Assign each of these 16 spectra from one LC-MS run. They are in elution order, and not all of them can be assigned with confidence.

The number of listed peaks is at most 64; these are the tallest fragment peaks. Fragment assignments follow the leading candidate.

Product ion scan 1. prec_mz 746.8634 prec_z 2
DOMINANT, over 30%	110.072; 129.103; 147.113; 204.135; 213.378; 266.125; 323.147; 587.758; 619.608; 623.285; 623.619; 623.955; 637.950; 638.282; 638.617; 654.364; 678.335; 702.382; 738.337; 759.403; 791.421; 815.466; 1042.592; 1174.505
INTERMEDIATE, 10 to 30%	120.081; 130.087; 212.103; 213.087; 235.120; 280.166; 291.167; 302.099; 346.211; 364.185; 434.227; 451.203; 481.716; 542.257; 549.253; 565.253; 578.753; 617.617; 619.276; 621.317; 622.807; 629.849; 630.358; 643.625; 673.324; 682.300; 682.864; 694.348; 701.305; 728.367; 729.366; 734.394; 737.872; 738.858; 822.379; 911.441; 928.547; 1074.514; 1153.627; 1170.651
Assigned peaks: 147.113 is y1 +K; 291.167 is y3 +GS; 622.807 is y11^2+; 673.324 is y12^2+ +T; 701.305 is b6; 911.441 is b8 +PL; 1074.514 is b9 +Y; 129.103 is y1-18; 130.087 is y1-17; 110.072 is H immonium; 120.081 is F immonium
Hits:
1. FTGH[Carbamidomethyl]NSPLYQGSK (likely)

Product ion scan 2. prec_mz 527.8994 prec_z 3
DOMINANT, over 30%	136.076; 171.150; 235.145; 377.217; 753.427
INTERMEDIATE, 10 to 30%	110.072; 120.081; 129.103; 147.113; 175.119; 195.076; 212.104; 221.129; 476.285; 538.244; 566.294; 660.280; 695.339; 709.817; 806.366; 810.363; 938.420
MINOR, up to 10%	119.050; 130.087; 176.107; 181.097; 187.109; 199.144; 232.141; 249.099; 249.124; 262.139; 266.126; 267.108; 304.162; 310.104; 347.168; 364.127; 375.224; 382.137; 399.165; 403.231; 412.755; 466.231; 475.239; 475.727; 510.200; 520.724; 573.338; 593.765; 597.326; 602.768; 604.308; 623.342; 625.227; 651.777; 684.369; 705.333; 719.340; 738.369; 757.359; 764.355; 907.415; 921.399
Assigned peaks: 175.119 is y1 +R; 304.162 is y2 +E; 403.231 is y3 +V; 566.294 is y4 +Y; 695.339 is y5 +E; 810.363 is y6 +N[Deamidated]; 938.420 is y7 +Q; 538.244 is y8^2+ +H; 602.768 is y9^2+ +E; 660.280 is y10^2+ +D; 709.817 is y11^2+ +V; 921.399 is y7-17; 593.765 is y9-18^2+; 235.145 is a2; 364.127 is internal DEH-18; 382.137 is internal DEH; 510.200 is internal DEHQ; 110.072 is H immonium; 136.076 is Y immonium
Hits:
1. YVDEHQN[Deamidated]EYVER (near certain)
PTMs: deamidation on N7; Error: +1.3 ppm; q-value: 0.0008; Stretches of unproven order: none

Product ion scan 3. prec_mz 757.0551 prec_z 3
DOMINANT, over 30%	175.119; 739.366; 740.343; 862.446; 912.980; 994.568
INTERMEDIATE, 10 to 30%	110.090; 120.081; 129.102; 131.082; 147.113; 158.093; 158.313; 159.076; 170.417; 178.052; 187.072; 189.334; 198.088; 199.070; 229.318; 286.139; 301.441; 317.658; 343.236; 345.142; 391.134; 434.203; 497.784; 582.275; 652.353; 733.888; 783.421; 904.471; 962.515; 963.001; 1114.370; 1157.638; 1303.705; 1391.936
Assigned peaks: 147.113 is y1 +K; 343.236 is y3 +PV; 1303.705 is y11; 652.353 is y11^2+; 733.888 is y12^2+ +Y; 783.421 is y13^2+ +V; 912.980 is y16^2+ +TGT; 962.515 is y17^2+ +V; 159.076 is b2 +GT; 345.142 is b4 +GE; 129.102 is y1-18; 904.471 is y16-17^2+; 198.088 is b3-18; 131.082 is a2; 286.139 is internal GEV; 120.081 is F immonium
Hits:
1. GTGEVTGTVYFNQEGEKKPVK picked at isotope +1 (very likely)
PTMs: none; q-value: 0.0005; Stretches of unproven order: G1-T2, G3-E4, T6-T8, F11-K18, P19-V20

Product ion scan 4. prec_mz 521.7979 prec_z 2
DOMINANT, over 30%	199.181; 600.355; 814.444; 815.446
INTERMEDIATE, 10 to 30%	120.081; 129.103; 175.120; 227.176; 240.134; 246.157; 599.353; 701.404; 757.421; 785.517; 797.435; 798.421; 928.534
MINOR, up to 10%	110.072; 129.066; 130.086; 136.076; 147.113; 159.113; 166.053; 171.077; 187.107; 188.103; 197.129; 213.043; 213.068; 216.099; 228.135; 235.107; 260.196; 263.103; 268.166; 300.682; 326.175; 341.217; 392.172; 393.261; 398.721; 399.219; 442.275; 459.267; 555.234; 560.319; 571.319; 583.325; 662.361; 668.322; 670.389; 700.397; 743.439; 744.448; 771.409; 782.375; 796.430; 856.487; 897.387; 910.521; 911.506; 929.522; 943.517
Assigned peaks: 175.120 is y1 +R; 442.275 is y4 +APV; 571.319 is y5 +E; 670.389 is y6 +V; 757.421 is y7 +S; 856.487 is y8 +V; 943.517 is y9 +S; 187.107 is b2 +VS; 268.166 is b3-18; 159.113 is a2
Hits:
1. VSVSVEAPVR (very likely)
PTMs: none; Error: -0.6 ppm; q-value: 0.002; Stretches of unproven order: A7-V9

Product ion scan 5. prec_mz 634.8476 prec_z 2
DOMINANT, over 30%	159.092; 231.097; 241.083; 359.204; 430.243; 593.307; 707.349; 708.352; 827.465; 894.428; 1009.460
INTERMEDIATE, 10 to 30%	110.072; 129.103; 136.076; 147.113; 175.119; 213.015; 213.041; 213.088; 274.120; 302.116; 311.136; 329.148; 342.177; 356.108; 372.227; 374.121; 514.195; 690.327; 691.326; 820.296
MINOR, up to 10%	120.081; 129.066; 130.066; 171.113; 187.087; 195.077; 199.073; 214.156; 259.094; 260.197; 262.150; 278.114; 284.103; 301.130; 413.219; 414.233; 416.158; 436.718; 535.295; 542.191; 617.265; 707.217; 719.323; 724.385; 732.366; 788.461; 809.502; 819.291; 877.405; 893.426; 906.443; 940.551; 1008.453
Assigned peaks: 147.113 is y1 +K; 372.227 is y4 +PGA; 827.465 is y9; 414.233 is y9^2+; 940.551 is y10 +L; 329.148 is b3 +EAQ; 129.103 is y1-18; 311.136 is b3-18
Hits:
1. EAQLPSSLAPGAK (toss-up)

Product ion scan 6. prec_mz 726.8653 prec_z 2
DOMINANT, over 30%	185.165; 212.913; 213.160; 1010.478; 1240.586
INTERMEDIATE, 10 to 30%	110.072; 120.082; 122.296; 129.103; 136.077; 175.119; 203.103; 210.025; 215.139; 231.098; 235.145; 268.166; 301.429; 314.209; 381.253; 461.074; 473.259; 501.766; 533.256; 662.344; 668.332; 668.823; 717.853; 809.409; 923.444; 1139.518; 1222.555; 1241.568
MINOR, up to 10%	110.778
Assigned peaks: 662.344 is y6; 809.409 is y7 +F; 923.444 is y8 +N; 1010.478 is y9 +S; 1139.518 is y10 +E; 1240.586 is y11 +T; 213.160 is b2 +VL; 314.209 is b3 +T; 129.103 is y1-18; 1222.555 is y11-18; 668.332 is y12-18^2+; 668.823 is y12-17^2+; 185.165 is a2; 717.853 is prec-18^2+; 203.103 is internal TE-28; 215.139 is internal LT; 231.098 is internal TE; 120.082 is F immonium
Hits:
1. VLTESNFDETVAK (near certain)
PTMs: none; Error: +1.1 ppm; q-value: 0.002; Stretches of unproven order: V1-L2, D8-K13

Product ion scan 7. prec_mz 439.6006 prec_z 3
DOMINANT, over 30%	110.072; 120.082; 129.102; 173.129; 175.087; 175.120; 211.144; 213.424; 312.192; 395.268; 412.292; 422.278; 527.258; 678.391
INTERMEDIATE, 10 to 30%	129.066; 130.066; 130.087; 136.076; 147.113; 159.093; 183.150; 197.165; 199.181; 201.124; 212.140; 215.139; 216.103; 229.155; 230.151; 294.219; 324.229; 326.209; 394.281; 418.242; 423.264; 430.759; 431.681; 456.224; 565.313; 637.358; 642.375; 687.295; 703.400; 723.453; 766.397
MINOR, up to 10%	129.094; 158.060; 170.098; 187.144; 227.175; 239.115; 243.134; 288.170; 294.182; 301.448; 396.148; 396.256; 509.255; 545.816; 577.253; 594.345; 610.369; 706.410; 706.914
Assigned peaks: 147.113 is y1 +K; 173.129 is y3^2+ +VV; 610.369 is y6 +AHG; 723.453 is y7 +L; 430.759 is y8^2+ +H; 545.816 is y10^2+ +MV; 227.175 is b2 +LL; 594.345 is b5 +MVH; 129.102 is y1-18; 130.087 is y1-17; 229.155 is y2-17; 199.181 is a2; 110.072 is H immonium
Hits:
1. LLMVHLAHGVVK (near certain)
PTMs: none; Error: +0.1 ppm; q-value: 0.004; Stretches of unproven order: M3-V4, A7-G9

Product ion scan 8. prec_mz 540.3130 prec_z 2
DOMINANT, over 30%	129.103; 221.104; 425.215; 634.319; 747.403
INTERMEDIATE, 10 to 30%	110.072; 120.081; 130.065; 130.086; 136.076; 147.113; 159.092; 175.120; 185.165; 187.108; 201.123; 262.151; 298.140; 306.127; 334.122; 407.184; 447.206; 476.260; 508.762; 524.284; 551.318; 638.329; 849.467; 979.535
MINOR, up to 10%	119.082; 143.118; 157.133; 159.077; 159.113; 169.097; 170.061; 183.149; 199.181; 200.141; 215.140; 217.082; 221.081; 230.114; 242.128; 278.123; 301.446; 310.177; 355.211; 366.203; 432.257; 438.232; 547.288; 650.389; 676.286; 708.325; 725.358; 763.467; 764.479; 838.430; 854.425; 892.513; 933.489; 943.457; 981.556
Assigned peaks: 147.113 is y1 +K; 310.177 is y2 +Y; 438.232 is y3 +Q; 551.318 is y4 +I; 650.389 is y5 +V; 763.467 is y6 +L; 892.513 is y7 +E; 979.535 is y8 +S; 187.108 is b2 +VS; 129.103 is y1-18; 130.086 is y1-17; 169.097 is b2-18; 298.140 is b3-18; 159.113 is a2; 136.076 is Y immonium
Hits:
1. VSELVIQYK picked at isotope +1 (near certain)
PTMs: none; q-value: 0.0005; Stretches of unproven order: none

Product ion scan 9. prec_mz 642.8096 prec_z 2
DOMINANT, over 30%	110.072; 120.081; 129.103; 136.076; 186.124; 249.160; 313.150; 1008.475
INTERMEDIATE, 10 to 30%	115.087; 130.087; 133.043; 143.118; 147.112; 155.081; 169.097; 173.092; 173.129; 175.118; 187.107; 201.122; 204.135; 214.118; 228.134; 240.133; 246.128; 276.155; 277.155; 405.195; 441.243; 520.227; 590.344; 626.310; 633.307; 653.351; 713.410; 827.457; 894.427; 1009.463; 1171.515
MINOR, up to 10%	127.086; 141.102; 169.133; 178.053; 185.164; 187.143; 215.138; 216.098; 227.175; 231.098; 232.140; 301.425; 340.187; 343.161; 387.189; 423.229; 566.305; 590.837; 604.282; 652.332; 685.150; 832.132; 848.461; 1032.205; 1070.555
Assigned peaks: 276.155 is y2 +KE; 405.195 is y3 +E; 520.227 is y4 +D; 633.307 is y5 +L; 894.427 is y7 +NF; 1008.475 is y8 +N; 1171.515 is y9 +Y; 277.155 is b2 +IY; 1009.463 is b8; 387.189 is y3-18; 249.160 is a2; 120.081 is F immonium; 136.076 is Y immonium
Hits:
1. IYNNFLDEKE (near certain)
PTMs: none; Error: +1.0 ppm; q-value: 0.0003; Stretches of unproven order: N4-F5, K9-E10

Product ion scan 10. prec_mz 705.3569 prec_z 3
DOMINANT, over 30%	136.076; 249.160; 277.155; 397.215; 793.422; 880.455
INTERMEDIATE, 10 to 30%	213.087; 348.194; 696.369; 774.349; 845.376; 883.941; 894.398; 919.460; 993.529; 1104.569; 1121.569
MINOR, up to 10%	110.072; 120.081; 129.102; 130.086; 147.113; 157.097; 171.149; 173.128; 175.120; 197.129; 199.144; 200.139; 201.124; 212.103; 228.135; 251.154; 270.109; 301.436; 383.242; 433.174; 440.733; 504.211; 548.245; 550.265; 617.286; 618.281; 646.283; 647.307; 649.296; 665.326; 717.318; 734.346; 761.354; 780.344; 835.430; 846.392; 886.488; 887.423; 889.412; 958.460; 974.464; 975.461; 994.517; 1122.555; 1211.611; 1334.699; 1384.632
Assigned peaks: 147.113 is y1 +K; 383.242 is y3 +HV; 696.369 is y6 +PSE; 793.422 is y7 +P; 397.215 is y7^2+; 880.455 is y8 +S; 440.733 is y8^2+; 993.529 is y9 +I; 1334.699 is y13; 883.941 is y17^2+; 919.460 is y18^2+ +A; 277.155 is b2 +YL; 348.194 is b3 +A; 617.286 is b6 +PN[Deamidated]G; 780.344 is b7 +Y; 894.398 is b9 +GG; 129.102 is y1-18; 130.086 is y1-17; 1104.569 is y10-17; 975.461 is b10-18; 249.160 is a2; 157.097 is internal GV; 173.128 is internal IS-28; 200.139 is internal VQ-28; 201.124 is internal IS; 213.087 is internal PN[Deamidated]; 228.135 is internal VQ; 270.109 is internal PN[Deamidated]G; 433.174 is internal PN[Deamidated]GY; 548.245 is internal PPSEH; 550.265 is internal PSEHV; 110.072 is H immonium; 136.076 is Y immonium
Hits:
1. YLAPN[Deamidated]GYGGVQISPPSEHVK (very likely)
PTMs: deamidation on N5; Error: +0.4 ppm; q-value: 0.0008; Stretches of unproven order: Y1-L2, P4-G6, V10-Q11, P15-E17, H18-V19

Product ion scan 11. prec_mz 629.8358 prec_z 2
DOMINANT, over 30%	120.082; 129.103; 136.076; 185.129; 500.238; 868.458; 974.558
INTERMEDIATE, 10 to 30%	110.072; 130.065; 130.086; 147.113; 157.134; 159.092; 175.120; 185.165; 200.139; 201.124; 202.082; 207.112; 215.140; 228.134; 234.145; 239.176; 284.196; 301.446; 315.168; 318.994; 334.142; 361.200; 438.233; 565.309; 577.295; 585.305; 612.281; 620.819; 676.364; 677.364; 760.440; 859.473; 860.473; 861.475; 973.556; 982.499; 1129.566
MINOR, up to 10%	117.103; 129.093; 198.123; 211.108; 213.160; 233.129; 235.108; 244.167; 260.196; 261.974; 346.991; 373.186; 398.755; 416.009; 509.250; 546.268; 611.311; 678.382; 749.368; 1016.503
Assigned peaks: 147.113 is y1 +K; 234.145 is y2 +S; 438.233 is y4 +GF; 585.305 is y5 +F; 868.458 is y8 +PSV; 982.499 is y9 +N; 1129.566 is y10 +F; 129.103 is y1-18; 130.086 is y1-17; 373.186 is b3-17; 620.819 is prec-17^2+; 120.082 is F immonium
Hits:
1. KFNPSVFGFSK picked at isotope +1 (near certain)
PTMs: none; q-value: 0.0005; Stretches of unproven order: P4-V6, G8-F9

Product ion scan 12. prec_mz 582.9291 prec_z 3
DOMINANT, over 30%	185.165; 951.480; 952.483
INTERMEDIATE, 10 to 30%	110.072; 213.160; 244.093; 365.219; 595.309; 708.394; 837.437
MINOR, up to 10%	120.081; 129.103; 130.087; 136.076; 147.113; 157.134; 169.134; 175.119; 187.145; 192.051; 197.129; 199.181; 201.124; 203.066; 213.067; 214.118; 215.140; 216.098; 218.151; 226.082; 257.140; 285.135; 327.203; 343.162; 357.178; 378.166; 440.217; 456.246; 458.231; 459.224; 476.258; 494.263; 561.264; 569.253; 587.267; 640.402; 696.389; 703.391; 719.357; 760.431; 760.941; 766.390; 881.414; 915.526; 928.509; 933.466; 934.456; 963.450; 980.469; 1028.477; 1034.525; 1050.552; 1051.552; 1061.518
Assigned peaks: no ion series assigned
Hits: no confident match

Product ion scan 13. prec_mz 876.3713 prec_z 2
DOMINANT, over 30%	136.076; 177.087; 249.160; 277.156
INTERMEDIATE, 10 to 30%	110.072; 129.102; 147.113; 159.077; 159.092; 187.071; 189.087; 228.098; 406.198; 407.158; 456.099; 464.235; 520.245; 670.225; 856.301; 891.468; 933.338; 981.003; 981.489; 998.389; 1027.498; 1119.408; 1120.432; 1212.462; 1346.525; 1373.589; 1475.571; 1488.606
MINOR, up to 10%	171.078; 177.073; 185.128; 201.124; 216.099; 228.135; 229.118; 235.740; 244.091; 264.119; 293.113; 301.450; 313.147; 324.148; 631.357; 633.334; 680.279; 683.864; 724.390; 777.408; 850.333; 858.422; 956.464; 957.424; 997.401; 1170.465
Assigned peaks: 177.087 is y2 +TG; 264.119 is y3 +S; 933.338 is y9; 1119.408 is y10 +W; 1346.525 is y12 +NL; 1475.571 is y13 +E; 277.156 is b2 +LY; 406.198 is b3 +E; 520.245 is b4 +N; 633.334 is b5 +L; 956.464 is b7 +WH; 1027.498 is b8 +A; 1373.589 is b11 +C[Carbamidomethyl]GE; 1488.606 is b12 +D; 159.077 is y2-18; 249.160 is a2; 171.078 is internal ST-18; 187.071 is internal GE; 189.087 is internal ST; 216.099 is internal EN-28; 228.135 is internal NL; 244.091 is internal EN; 293.113 is internal YE; 324.148 is internal WH; 407.158 is internal YEN; 110.072 is H immonium; 136.076 is Y immonium; 159.092 is W immonium
Hits:
1. LYENLWHAC[Carbamidomethyl]GEDSTG (near certain)
PTMs: carbamidomethylation on C9; Error: +1.3 ppm; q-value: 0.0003; Stretches of unproven order: L1-Y2, C9-E11, T14-G15

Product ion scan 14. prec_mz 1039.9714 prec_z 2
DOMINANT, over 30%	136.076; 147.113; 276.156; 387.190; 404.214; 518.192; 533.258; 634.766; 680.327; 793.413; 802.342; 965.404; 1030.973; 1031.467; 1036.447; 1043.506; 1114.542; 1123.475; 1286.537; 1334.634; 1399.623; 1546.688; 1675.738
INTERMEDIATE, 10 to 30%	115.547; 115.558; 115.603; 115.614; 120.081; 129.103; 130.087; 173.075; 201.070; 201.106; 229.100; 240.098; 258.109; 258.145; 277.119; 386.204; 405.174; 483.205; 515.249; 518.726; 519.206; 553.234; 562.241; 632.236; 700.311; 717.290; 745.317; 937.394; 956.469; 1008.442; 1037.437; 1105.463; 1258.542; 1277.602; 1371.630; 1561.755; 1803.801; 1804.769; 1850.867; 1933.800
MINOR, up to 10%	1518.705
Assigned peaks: 147.113 is y1 +K; 276.156 is y2 +E; 404.214 is y3 +Q; 533.258 is y4 +E; 680.327 is y5 +F; 793.413 is y6 +I; 956.469 is y7 +Y; 1043.506 is y8 +S; 1114.542 is y9 +A; 1277.602 is y10 +Y; 1334.634 is y11 +G; 1561.755 is y13 +NL; 518.192 is b5; 632.236 is b6 +N; 745.317 is b7 +L; 802.342 is b8 +G; 965.404 is b9 +Y; 1036.447 is b10 +A; 1123.475 is b11 +S; 1286.537 is b12 +Y; 1399.623 is b13 +I; 1546.688 is b14 +F; 1675.738 is b15 +E; 1803.801 is b16 +Q; 129.103 is y1-18; 130.087 is y1-17; 258.145 is y2-18; 386.204 is y3-18; 387.190 is y3-17; 515.249 is y4-18; 229.100 is b2-18; 1105.463 is b11-18; 1008.442 is a10; 1258.542 is a12; 1371.630 is a13; 1518.705 is a14; 1030.973 is prec-18^2+; 1031.467 is prec-17^2+; 240.098 is internal EQ-18; 258.109 is internal EQ; 277.119 is internal FE; 120.081 is F immonium; 136.076 is Y immonium
Hits:
1. M[Oxidation]VSSD[Dehydrated]NLGYASYIFEQEK (long shot)
2. M[Oxidation]VS[Dehydrated]SDNLGYASYIFEQEK (long shot)
3. M[Oxidation]VSS[Dehydrated]DNLGYASYIFEQEK (long shot)
Same sequence; the site is what is uncertain.

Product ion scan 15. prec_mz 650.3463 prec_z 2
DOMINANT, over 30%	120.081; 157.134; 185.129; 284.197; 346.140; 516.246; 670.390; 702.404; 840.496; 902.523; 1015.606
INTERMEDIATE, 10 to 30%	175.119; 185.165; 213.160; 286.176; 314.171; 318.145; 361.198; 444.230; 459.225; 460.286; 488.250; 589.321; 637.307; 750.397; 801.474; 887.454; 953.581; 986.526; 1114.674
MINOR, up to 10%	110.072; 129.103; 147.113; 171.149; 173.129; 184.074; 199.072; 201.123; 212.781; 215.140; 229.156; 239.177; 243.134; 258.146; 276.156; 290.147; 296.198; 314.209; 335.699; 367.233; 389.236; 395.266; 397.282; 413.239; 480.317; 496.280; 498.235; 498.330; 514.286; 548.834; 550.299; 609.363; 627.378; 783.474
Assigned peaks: 175.119 is y1 +R; 361.198 is y2 +W; 637.307 is y4 +FE; 750.397 is y5 +L; 887.454 is y6 +H; 444.230 is y6^2+; 986.526 is y7 +V; 314.171 is b3 +[Formyl]-TAI; 413.239 is b4 +V; 550.299 is b5 +H; 286.176 is a3; 284.197 is internal AIV; 110.072 is H immonium; 120.081 is F immonium
Hits:
1. [Formyl]-TAIVHLFEWR (likely)
2. T[Formyl]AIVHLFEWR (long shot)
Same sequence; the site is what is uncertain.

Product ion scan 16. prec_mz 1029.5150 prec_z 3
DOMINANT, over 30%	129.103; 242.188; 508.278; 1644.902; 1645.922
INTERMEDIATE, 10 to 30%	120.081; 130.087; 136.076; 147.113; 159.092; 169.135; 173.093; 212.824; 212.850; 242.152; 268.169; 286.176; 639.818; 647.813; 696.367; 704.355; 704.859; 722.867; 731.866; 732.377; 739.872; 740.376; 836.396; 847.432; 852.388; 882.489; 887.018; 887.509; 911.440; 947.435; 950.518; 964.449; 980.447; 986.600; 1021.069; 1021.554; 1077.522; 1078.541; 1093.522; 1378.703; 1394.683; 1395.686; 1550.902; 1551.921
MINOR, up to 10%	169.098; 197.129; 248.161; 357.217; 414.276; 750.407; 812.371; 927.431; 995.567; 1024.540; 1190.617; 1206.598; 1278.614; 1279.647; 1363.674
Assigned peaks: 147.113 is y1 +K; 836.396 is y7; 964.449 is y8 +Q; 1077.522 is y9 +L; 1190.617 is y10 +I; 1378.703 is y12 +ST; 1206.598 is y22^2+; 812.371 is b7; 911.440 is b8 +V; 1278.614 is b12; 639.818 is b12^2+; 696.367 is b13^2+ +L; 731.866 is b14^2+ +A; 129.103 is y1-18; 130.087 is y1-17; 357.217 is y3-18; 947.435 is y8-17; 722.867 is b14-18^2+
Hits:
1. DMTVDIHVPAAQLAM[Oxidation]VSTILQQSDMEVK (likely)

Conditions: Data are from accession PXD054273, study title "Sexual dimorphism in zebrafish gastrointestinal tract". Sample origin: Danio rerio. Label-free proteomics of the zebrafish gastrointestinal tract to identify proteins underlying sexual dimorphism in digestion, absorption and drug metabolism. Experimental condition: material: gastrointestinal tract. The proteins had been digested by trypsin. Peptides were fragmented with HCD and the spectra were recorded on Q Exactive HF.